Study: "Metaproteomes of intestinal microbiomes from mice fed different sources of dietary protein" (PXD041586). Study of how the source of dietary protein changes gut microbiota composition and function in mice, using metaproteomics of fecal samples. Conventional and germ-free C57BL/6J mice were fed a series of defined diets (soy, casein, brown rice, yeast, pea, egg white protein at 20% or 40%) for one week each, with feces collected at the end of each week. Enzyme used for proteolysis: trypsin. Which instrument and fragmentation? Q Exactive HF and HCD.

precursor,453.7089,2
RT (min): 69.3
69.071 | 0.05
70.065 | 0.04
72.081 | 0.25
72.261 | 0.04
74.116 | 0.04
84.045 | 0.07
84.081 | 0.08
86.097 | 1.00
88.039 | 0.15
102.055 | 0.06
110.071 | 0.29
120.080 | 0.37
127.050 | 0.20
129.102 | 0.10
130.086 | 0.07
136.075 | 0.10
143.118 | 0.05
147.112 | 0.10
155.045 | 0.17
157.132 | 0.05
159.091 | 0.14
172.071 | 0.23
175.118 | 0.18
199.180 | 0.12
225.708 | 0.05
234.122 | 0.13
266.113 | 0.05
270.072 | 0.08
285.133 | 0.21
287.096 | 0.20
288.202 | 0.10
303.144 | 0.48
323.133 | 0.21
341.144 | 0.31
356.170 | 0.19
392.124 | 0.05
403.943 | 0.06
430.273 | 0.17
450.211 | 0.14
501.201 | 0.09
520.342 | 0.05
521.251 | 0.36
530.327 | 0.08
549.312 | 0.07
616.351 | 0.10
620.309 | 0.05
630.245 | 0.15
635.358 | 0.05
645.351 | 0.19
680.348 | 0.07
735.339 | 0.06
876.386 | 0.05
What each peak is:
| m/z | ion |
|---|---|
| 72.081 | imm(V) |
| 88.039 | imm(D) |
| 110.071 | imm(H) |
| 120.080 | imm(F) |
| 155.045 | b2-NH3 |
| 172.071 | b2 |
| 270.072 | b3-NH3 |
| 285.133 | y2-H2O |
| 287.096 | b3 |
| 303.144 | y2 |
| 356.170 | int AFH |
| 450.211 | y3 |
| 521.251 | y4 |
| 620.309 | y5 |
| 735.339 | y6 |
Putative IDs:
1. GNDVAFHF, secure, 99%
PTMs: none
Elemental formula: C42H55N11O12
Calculated monoisotopic mass: 905.4032 Da
Explained intensity: 42%
Bond coverage: 5 of 7
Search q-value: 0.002
Termini: one end was not made by the enzyme
Residues the ladder does not order: G1-N2, H7-F8